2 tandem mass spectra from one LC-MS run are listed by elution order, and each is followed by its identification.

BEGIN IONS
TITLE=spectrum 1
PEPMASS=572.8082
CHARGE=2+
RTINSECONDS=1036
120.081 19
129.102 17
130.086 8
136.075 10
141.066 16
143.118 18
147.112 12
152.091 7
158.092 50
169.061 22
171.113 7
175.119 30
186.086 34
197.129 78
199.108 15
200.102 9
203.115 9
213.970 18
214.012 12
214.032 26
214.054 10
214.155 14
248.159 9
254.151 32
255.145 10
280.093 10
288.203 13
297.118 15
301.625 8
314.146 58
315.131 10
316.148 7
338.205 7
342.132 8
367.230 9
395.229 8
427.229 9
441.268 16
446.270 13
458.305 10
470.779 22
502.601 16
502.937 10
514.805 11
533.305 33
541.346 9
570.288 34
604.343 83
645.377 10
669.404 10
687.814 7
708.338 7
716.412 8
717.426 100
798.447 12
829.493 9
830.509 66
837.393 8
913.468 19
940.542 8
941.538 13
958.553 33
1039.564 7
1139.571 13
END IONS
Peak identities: [(147.112, "y1 +K"), (248.159, "y2 +T"), (395.229, "y3 +F"), (645.377, "y5 +HI"), (716.412, "y6 +A"), (829.493, "y7 +L"), (958.553, "y8 +E"), (186.086, "b2 +NA"), (315.131, "b3 +E"), (129.102, "y1-H2O"), (130.086, "y1-NH3"), (940.542, "y8-H2O"), (169.061, "b2-NH3"), (297.118, "b3-H2O"), (158.092, "a2"), (120.081, "F immonium"), (941.538, "y8-H2O M+1")]
Sequences that fit:
* NAELAHIFTK selected as M+1 | 0.90
Modifications: none
Monoisotopic mass: 1142.6084 Da
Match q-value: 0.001

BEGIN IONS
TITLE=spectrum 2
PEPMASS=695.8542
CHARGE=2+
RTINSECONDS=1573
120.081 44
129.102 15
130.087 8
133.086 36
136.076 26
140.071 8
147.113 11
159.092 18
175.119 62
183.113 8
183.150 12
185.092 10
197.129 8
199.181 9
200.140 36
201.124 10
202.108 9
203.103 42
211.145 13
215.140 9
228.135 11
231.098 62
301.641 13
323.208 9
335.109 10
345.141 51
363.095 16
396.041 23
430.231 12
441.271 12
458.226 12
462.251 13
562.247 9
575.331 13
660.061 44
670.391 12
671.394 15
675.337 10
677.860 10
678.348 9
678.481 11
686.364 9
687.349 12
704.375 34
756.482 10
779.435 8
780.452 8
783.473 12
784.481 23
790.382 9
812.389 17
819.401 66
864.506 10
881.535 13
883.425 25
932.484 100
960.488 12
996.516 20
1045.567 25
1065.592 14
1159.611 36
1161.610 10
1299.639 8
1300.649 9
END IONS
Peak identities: [(175.119, "y1 +R"), (462.251, "y3 +TW"), (575.331, "y4 +L"), (704.375, "y5 +E"), (819.401, "y6 +D"), (932.484, "y7 +L"), (1045.567, "y8 +I"), (1159.611, "y9 +N"), (231.098, "b2 +TE"), (345.141, "b3 +N"), (458.226, "b4 +I"), (686.364, "y5-H2O"), (687.349, "y5-NH3"), (203.103, "a2"), (430.231, "a4"), (197.129, "int LT-H2O"), (200.140, "int NI-CO"), (215.140, "int LT"), (228.135, "int NI"), (159.092, "W immonium")]
Sequences that fit:
* TENILDELTWR selected as M+1 | 0.99
Modifications: none
Monoisotopic mass: 1388.6936 Da
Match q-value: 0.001

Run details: Enzyme used for proteolysis: trypsin. Acquisition details: instrument Q Exactive HF, fragmentation HCD.